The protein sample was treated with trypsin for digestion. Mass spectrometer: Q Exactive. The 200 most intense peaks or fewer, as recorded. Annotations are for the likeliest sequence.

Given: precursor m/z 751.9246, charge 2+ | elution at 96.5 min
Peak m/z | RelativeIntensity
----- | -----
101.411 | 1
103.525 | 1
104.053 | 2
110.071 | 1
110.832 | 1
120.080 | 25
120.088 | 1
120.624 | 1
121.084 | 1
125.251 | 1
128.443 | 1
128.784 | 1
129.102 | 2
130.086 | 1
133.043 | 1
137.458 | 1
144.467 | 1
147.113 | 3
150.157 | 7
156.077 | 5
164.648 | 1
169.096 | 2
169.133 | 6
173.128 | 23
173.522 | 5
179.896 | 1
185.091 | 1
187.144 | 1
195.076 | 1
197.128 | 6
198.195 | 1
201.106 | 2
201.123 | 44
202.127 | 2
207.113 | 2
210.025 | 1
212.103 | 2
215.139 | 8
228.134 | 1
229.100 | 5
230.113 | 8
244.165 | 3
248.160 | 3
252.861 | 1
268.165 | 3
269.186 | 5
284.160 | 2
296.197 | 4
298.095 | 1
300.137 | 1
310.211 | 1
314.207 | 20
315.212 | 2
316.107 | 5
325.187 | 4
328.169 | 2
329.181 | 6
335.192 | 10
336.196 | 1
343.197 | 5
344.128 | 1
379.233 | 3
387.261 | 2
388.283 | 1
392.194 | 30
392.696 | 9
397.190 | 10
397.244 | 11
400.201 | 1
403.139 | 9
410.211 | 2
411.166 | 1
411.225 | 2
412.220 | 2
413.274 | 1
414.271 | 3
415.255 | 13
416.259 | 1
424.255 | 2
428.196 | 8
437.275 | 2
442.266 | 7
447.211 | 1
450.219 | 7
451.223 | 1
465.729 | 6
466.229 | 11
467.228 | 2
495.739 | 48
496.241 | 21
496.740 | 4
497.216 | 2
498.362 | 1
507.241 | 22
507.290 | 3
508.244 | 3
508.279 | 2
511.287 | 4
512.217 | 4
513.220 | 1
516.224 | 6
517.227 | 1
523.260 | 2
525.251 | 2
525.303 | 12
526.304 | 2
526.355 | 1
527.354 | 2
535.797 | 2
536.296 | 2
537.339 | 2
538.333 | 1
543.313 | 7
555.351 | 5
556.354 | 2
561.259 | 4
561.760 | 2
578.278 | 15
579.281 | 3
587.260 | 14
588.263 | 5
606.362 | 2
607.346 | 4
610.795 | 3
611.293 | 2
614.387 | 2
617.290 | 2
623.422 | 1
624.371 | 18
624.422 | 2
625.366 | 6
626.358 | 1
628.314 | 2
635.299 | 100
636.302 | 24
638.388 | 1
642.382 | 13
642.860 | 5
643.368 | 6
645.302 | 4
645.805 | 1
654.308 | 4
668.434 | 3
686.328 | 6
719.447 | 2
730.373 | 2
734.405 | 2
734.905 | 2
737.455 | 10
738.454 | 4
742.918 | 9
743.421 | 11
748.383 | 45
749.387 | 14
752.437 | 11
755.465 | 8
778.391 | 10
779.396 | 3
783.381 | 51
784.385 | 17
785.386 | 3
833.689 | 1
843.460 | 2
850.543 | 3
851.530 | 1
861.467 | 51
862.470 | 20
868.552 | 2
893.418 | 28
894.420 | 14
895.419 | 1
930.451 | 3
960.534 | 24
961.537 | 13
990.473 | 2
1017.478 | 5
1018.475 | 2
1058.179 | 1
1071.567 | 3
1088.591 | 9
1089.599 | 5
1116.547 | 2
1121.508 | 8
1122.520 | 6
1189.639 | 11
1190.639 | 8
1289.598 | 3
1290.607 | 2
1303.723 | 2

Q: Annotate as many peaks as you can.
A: 147.113: y1+ +K; 248.160: y2+ +T; 335.192: y3+ +S; 450.219: y4+ +D; 507.241: y5+ +G; 578.278: y6+ +A; 635.299: y7+ +G; 748.383: y8+ +L; 861.467: y9+ +L; 960.534: y10+ +V; 1088.591: y11+ +Q; 1189.639: y12+ +T; 201.123: b2+ +SL; 314.207: b3+ +L; 415.255: b4+ +T; 543.313: b5+ +Q; 642.382: b6+ +V; 755.465: b7+ +L; 868.552: b8+ +L; 129.102: y1-H2O+; 130.086: y1-NH3+; 617.290: y7-H2O+; 730.373: y8-H2O+; 843.460: y9-H2O+; 1071.567: y11-NH3+; 535.797: y11-H2O++; 642.860: y13-H2O++; 296.197: b3-H2O+; 397.244: b4-H2O+; 525.303: b5-H2O+; 624.371: b6-H2O+; 737.455: b7-H2O+; 850.543: b8-H2O+; 851.530: b8-NH3+; 173.128: a2+; 387.261: a4+; 614.387: a6+; 742.918: precursor-H2O++; 187.144: internal-LT-CO; 197.128: internal-LT-H2O; 212.103: internal-TQ-H2O; 215.139: internal-LT; 228.134: internal-QV; 230.113: internal-TQ; 325.187: internal-LTQ-H2O; 329.181: internal-TQV; 343.197: internal-LTQ; 442.266: internal-LTQV; 202.127: b2+ isotope; 315.212: b3+ isotope; 336.196: y3+ isotope; 416.259: b4+ isotope; 451.223: y4+ isotope; 508.244: y5+ isotope; 526.304: b5-H2O+ isotope; 536.296: y11-H2O++ isotope; 579.281: y6+ isotope; 636.302: y7+ isotope; 738.454: b7-H2O+ isotope; 743.421: precursor-H2O++ isotope; 749.387: y8+ isotope; 862.470: y9+ isotope; 961.537: y10+ isotope; 1089.599: y11+ isotope; 1190.639: y12+ isotope

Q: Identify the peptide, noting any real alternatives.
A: SLLTQVLLGAGDSTK
P(correct): 99%

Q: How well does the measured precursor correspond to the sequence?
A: The deviation from the calculated m/z of 751.9249 is -0.3 ppm.

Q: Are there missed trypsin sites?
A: Count: 0.

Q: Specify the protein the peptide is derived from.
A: Serpin family G member 1 (SERPING1, F7CZW9), residues 244 to 258.